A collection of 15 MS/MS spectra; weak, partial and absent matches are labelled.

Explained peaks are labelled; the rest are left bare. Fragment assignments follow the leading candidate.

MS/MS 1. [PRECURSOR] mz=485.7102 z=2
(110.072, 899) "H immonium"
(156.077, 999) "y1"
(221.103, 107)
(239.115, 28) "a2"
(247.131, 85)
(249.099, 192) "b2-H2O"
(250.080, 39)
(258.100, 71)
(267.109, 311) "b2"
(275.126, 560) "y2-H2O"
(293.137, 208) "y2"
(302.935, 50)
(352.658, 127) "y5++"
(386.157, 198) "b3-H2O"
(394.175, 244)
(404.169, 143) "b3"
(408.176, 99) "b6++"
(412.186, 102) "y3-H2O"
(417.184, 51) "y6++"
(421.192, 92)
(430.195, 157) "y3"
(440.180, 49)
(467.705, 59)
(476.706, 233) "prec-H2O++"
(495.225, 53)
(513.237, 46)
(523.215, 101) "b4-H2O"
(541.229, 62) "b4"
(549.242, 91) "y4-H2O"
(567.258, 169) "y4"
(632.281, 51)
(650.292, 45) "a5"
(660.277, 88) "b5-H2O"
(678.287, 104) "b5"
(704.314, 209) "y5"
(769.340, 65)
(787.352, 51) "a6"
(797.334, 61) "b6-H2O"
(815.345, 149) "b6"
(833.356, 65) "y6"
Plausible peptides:
1) HEHHHHH - 99%
Precursor mass error: -0.8 ppm
Residues the ladder does not order: none

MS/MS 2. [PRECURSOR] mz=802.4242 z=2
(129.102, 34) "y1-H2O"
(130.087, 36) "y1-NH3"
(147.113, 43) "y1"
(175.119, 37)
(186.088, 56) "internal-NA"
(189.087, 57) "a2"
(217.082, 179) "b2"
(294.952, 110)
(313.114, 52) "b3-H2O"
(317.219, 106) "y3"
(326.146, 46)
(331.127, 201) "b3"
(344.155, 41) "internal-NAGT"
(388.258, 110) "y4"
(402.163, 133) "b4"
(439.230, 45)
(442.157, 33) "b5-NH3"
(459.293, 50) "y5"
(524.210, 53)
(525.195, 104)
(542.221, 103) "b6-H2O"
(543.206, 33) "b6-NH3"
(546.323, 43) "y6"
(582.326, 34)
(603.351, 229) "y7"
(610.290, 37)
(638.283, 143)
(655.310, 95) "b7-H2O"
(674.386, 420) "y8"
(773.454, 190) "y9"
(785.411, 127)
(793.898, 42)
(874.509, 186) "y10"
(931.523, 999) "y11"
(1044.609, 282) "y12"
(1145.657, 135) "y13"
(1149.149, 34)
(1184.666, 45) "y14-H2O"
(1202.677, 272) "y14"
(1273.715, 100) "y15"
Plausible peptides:
1) SENAGTLGTVAGSAAGLK - 99%
Precursor mass error: +7.8 ppm
Protein match: Multifunctional protein CAD (CAD, P27708)
Residues: 1539-1556
Residues the ladder does not order: S1-E2, G16-L17

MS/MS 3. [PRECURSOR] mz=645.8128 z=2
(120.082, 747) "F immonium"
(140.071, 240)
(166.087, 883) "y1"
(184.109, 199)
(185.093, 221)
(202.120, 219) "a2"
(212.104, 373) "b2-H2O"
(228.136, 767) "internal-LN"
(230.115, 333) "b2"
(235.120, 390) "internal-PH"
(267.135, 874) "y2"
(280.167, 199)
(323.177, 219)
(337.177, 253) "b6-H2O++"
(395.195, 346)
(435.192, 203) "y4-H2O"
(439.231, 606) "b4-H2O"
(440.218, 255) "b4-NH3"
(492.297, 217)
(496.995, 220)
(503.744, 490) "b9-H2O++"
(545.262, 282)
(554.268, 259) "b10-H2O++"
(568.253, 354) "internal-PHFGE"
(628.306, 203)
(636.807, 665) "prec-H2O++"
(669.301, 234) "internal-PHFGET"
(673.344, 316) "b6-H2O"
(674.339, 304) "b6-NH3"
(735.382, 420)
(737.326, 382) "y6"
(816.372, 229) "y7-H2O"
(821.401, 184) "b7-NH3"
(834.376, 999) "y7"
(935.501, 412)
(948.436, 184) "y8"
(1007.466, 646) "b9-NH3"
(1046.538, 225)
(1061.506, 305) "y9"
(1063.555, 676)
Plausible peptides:
1) QTLNPHFGETF - 99%
Precursor mass error: +5.4 ppm
Protein match: Synaptotagmin-5 (SYT5, O00445)
Residues: 167-177
Residues the ladder does not order: Q1-T2, H6-E9

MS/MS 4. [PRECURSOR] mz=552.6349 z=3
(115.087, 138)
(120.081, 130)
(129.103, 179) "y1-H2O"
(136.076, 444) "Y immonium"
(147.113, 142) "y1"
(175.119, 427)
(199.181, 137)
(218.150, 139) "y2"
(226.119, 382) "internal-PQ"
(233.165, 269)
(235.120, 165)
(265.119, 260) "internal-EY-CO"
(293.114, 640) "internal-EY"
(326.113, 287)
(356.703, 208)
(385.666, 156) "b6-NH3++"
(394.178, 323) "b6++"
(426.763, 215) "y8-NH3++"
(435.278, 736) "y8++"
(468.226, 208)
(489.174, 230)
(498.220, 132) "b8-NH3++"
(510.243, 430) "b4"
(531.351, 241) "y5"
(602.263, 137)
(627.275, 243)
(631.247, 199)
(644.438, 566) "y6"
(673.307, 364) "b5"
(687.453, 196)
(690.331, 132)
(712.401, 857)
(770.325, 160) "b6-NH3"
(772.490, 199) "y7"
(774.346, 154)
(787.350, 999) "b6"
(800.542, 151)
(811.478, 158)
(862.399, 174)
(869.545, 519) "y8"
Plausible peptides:
1) RHSEYNPQLSLLAK - 99%
Precursor mass error: +2.3 ppm
Protein match: Mothers against decapentaplegic homolog 9 (SMAD9, O15198)
Residues: 146-159
Residues the ladder does not order: R1-E4, S10-L12

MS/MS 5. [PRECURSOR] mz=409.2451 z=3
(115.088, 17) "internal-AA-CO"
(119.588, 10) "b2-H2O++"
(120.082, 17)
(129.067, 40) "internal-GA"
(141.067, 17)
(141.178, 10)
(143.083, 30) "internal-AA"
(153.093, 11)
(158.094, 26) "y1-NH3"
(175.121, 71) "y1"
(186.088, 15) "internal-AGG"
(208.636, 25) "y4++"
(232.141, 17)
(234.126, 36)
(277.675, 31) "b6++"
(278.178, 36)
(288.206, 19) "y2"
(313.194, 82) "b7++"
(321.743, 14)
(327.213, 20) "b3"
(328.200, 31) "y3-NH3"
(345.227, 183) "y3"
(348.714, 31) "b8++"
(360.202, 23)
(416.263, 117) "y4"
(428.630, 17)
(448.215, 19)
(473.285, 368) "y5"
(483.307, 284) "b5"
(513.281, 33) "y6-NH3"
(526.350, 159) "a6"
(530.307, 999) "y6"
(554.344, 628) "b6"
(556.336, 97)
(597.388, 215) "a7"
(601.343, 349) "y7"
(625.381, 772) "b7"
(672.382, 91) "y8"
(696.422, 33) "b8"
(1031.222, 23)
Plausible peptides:
1) RVAVGAAAGGAGLR - 99%
Precursor mass error: +6.8 ppm
Protein match: Synaptotagmin-5 (SYT5, O00445)
Residues: 342-355
Residues the ladder does not order: R1-A3, V4-G5

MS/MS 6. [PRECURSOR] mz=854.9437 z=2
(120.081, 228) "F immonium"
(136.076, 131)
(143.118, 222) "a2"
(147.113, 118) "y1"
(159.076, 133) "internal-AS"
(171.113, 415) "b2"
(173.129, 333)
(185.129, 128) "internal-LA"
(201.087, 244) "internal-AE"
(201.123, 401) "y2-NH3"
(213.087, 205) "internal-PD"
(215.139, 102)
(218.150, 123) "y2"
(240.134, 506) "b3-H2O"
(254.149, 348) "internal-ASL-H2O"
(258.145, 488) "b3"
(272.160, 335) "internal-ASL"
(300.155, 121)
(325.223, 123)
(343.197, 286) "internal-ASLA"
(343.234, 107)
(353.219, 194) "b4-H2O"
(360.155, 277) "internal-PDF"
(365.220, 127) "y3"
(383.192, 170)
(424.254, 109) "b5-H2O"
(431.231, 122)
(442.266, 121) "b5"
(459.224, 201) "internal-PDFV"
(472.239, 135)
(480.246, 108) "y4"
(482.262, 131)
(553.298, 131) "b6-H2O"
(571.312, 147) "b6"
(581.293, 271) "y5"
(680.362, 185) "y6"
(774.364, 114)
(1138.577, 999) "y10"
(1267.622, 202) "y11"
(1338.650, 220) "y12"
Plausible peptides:
1) VASLAEPDFVVTDFAK - 99%
Precursor mass error: +0.5 ppm
Protein match: Ubiquitin-like modifier-activating enzyme 1 (UBA1, P22314)
Residues: 307-322
Residues the ladder does not order: V1-A2, P7-V10

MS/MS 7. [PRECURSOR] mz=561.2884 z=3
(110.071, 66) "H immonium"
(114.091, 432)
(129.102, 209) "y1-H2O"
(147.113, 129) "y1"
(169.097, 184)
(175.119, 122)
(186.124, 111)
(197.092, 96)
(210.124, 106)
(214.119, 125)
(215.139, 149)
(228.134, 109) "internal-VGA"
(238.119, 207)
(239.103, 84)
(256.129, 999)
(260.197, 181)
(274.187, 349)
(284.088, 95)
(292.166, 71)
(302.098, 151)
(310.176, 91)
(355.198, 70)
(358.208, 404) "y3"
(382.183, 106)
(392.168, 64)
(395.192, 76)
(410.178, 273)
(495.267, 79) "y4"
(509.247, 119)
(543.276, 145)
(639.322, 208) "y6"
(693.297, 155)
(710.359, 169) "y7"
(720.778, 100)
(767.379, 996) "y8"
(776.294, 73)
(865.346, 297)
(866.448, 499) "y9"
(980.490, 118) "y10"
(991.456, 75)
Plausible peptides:
1) NSPFRVNVGAGSHPNK with an M+1 precursor - 60%
2) N[Deamidated]SPFRVNVGAGSHPNK - 25%
3) something else - 15%
Deamidation and a 13C precursor both add about 1 Da.
Protein match: Filamin-A (FLNA, P21333)
Residues: 756-771

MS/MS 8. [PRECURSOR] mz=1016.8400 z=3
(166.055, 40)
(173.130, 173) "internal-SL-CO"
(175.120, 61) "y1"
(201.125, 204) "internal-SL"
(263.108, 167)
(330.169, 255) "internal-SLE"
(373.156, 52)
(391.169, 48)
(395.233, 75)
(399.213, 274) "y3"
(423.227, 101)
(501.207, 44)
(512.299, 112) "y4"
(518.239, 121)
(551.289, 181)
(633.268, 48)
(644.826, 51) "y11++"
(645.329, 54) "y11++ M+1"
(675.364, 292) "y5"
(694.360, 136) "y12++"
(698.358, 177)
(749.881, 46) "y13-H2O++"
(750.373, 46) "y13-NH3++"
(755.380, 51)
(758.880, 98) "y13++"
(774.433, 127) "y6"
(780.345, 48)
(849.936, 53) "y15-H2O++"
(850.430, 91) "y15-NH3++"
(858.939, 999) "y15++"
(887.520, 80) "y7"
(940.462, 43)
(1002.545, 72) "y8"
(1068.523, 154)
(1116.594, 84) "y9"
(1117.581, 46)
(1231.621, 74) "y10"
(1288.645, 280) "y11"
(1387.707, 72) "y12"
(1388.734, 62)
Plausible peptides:
1) YM[Oxidation]FQDLYNLKSLEVGDNDLVYISHR - 99%
Precursor mass error: +9.3 ppm
Protein match: Leucine-rich repeat and immunoglobulin-like domain-containing nogo receptor-interacting protein 1 (LINGO1, Q96FE5)
Residues: 161-185
Residues the ladder does not order: Y1-K10, S11-L12, S23-H24

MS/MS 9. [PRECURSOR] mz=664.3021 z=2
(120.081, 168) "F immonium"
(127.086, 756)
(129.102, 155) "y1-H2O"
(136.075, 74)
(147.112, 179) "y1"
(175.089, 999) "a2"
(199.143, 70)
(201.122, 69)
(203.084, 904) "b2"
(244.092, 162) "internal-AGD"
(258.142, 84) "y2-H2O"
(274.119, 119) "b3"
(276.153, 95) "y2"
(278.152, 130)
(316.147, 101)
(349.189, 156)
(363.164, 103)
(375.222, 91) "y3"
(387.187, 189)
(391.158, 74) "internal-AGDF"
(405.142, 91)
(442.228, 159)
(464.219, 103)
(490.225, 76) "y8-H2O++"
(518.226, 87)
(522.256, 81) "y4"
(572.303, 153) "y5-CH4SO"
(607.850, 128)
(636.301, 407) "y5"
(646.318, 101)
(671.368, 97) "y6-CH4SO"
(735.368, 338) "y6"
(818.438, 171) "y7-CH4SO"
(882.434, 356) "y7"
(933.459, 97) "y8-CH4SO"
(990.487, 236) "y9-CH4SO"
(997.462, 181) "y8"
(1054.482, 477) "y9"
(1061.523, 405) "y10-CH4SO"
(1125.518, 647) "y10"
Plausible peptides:
1) AMAGDFVNM[Oxidation]VEK - 99%
Precursor mass error: -3.9 ppm
Protein match: 60 kDa heat shock protein, mitochondrial (HSPD1, P10809)
Residues: 505-516
Residues the ladder does not order: A1-M2

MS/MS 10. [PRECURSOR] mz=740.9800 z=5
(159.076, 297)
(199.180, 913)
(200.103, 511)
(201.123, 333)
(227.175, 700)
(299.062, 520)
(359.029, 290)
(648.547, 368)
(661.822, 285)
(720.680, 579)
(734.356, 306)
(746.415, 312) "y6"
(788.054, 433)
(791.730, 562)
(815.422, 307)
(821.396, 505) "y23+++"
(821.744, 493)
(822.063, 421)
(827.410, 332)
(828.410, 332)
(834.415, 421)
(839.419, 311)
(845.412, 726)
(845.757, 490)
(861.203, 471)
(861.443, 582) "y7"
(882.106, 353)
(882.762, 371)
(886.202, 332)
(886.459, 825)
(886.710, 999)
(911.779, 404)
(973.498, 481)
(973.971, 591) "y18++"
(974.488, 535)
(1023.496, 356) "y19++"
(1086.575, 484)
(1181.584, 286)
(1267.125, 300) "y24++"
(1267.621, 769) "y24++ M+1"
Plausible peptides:
1) MVRQARILAQATSDLVNAIKADAEGESDLENSRK with an M+1 precursor - 20%
2) MVRQARILAQ[Deamidated]ATSDLVNAIKADAEGESDLENSRK - 20%
3) MVRQ[Deamidated]ARILAQATSDLVNAIKADAEGESDLENSRK - 20%
4) something else - 40%

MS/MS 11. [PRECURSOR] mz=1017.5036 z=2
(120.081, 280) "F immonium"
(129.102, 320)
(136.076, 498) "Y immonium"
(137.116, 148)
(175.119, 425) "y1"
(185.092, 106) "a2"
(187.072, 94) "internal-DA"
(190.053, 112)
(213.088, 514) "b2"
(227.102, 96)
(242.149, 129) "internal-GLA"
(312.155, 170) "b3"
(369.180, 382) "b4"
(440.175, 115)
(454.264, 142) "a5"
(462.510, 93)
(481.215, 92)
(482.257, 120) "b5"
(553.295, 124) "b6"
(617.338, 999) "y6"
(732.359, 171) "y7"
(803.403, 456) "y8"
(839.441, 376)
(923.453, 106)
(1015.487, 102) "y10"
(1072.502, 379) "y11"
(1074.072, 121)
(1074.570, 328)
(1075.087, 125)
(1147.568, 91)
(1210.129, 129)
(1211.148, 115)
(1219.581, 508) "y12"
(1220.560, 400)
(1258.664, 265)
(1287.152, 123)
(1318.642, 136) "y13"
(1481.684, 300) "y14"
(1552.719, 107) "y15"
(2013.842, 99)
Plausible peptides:
1) PDVGLAYVFGPDAN[Deamidated]SGQVAR - 98%
Precursor mass error: +3.6 ppm
Protein match: Collagen alpha-1(XVIII) chain (COL18A1, P39060)
Residues: 477-496
Residues the ladder does not order: P1-D2, P11-D12, S15-A19

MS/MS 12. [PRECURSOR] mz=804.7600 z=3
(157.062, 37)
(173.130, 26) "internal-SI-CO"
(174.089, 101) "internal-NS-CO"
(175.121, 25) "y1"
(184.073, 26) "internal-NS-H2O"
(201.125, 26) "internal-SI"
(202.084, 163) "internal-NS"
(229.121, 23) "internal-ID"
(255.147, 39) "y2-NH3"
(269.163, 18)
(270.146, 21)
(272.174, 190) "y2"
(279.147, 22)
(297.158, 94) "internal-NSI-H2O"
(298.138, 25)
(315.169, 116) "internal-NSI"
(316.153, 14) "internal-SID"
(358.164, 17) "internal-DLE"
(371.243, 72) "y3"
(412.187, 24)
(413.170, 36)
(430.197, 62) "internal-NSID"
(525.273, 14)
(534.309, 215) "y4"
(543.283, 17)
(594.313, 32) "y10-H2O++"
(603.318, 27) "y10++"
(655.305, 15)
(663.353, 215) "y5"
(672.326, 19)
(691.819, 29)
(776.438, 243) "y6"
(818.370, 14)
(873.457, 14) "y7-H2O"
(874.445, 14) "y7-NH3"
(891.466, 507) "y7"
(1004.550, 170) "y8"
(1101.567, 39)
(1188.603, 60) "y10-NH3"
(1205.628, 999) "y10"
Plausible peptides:
1) [Carbamyl]-VWSRGKGKHKNSIDLEYVPR - 90%
Precursor mass error: -10.0 ppm
Protein match: Leucine-rich repeat and immunoglobulin-like domain-containing nogo receptor-interacting protein 2 (LINGO2, Q7L985)
Residues: 565-584
Residues the ladder does not order: V1-K10, N11-S12

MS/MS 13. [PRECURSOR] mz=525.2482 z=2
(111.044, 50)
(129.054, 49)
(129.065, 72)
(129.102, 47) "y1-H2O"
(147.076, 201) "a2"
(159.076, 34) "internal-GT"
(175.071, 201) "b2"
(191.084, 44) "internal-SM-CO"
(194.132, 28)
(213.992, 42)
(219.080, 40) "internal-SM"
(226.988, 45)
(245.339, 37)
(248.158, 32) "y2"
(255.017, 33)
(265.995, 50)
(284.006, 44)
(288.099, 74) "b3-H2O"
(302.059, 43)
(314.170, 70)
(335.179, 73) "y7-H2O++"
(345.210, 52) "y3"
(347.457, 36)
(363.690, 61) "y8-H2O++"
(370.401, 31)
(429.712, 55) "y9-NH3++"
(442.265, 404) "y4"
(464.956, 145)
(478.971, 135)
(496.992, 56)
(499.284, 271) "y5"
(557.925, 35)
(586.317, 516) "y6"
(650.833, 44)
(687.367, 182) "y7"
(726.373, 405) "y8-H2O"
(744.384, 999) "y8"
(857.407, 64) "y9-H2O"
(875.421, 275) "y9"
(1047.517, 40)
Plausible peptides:
1) SSMGTSGPPTK - 99%
Precursor mass error: -3.9 ppm
Protein match: CMRF35-like molecule 6 (CD300C, Q08708)
Residues: 144-154
Residues the ladder does not order: T10-K11

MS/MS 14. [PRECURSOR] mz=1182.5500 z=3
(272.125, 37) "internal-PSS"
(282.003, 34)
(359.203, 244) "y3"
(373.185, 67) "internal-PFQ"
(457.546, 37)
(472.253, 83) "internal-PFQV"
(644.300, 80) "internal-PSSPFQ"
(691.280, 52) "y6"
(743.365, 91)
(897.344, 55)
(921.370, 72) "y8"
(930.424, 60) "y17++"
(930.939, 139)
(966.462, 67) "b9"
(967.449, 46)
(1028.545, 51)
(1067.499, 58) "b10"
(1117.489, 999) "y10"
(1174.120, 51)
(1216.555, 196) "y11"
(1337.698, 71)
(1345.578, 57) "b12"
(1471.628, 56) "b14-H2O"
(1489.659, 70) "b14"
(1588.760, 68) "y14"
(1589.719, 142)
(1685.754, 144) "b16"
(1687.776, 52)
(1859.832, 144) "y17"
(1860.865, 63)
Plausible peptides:
1) EEGLHSVDVTYDGSPVPSSPFQVPVTEGC[Carbamidomethyl]DPSR with an M+1 precursor - 90%
Protein match: Filamin-A (FLNA, P21333)
Residues: 1325-1357
Residues the ladder does not order: E1-V9, Y11-D12, G13-S14, P15-V16, P17-S19, P20-Q22, P24-V25, T26-E27, G28-D30, P31-R33

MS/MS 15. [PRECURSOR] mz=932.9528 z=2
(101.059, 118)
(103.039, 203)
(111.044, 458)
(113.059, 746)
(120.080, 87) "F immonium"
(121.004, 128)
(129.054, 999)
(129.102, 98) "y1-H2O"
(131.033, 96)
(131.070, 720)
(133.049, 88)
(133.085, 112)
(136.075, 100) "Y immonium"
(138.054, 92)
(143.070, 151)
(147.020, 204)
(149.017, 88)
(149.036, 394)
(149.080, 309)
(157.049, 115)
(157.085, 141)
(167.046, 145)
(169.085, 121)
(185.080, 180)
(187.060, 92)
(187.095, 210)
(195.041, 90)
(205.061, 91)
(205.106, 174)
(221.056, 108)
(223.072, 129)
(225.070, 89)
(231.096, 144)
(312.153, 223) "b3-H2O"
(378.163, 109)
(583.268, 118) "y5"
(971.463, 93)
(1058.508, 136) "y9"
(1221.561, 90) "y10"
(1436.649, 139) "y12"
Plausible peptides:
1) ESLVSQYFQTVTDYGK - 90%
Precursor mass error: +1.1 ppm
Protein match: Apolipoprotein A-II (APOA2, P02652)
Residues: 31-46
Residues the ladder does not order: E1-V4, S5-Q6, F8-V11, T12-K16

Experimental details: Origin (species): Homo sapiens. Fragmentation mode: HCD.